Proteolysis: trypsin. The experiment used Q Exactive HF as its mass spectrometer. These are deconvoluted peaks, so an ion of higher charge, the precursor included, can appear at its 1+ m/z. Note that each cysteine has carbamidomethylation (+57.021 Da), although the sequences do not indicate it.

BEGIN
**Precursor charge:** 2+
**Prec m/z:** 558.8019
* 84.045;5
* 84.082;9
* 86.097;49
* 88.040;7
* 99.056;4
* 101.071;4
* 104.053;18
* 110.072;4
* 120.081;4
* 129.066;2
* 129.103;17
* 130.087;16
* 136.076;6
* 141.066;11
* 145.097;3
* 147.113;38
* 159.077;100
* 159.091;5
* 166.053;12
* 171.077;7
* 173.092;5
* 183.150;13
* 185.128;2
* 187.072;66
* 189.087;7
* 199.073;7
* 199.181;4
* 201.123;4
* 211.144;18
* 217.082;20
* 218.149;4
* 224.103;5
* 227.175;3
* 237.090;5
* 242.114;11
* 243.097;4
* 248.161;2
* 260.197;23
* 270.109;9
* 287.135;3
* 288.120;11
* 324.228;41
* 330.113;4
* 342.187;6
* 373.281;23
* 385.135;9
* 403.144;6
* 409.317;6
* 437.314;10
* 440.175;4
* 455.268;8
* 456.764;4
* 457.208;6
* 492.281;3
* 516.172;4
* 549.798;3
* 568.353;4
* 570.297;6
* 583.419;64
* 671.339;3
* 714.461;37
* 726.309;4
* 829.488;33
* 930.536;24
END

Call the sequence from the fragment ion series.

The precursor sits at m/z 558.8019 with charge 2+, so the neutral mass is 1115.589 Da.

y series (read from the C-terminus; start 19.018, water plus a proton):
y1 147.113: +128.095 = K
y2 260.197: +113.084 = L/I
y3 373.281: +113.084 = L/I
y5 583.419: +210.138 = tentatively L/I + P, order unknown
y6 714.461: +131.042 = M
y7 829.488: +115.027 = D
y8 930.536: +101.048 = T
Intact peptide (MH+) less the final y ion: 186.06 = tentatively W, or A + D, or E + G, order unknown

Starting from a proton (1.007), the b series reads from the N-terminus:
b? 187.072: +186.065 = tentatively W, or A + D, or E + G, order unknown
b? 288.120: +101.048 = T
b? 403.144: +115.024 = D

These singly charged ions give only part of the sequence: <186.065>TDM<210.138>LLK. L = Leu or Ile.

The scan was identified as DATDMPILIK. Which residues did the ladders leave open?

DA accounts for the 186.065 gap (calc. 186.064).
PI accounts for the 210.138 gap (calc. 210.137).
The peptide's calculated mass is 1115.590 Da.

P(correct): 99%
Annotated peaks:
y1 147.11
y2 260.20
y3 373.28
y5 583.42
y6 714.46
y7 829.49
y8 930.54
b2 187.07
b3 288.12
b4 403.14
y1-18 129.10
y1-17 130.09
y8-18^2+ 456.76
y9-18^2+ 492.28
b3-18 270.11
b4-18 385.14
b5-18 516.17
b7-18 726.31
a1 88.04
a2 159.08
precursor-18^2+ 549.80
internal AT-28 145.10
internal AT 173.09
internal PI-28 183.15
internal TD-28 189.09
internal TD-18 199.07
internal IL-28 199.18
internal PI 211.14
internal TD 217.08
internal IL 227.18
internal PIL 324.23
internal MPI 342.19
internal PILI 437.31
internal MPIL 455.27
Imm-K-17 84.08
Imm-L/I 86.10
Imm-M 104.05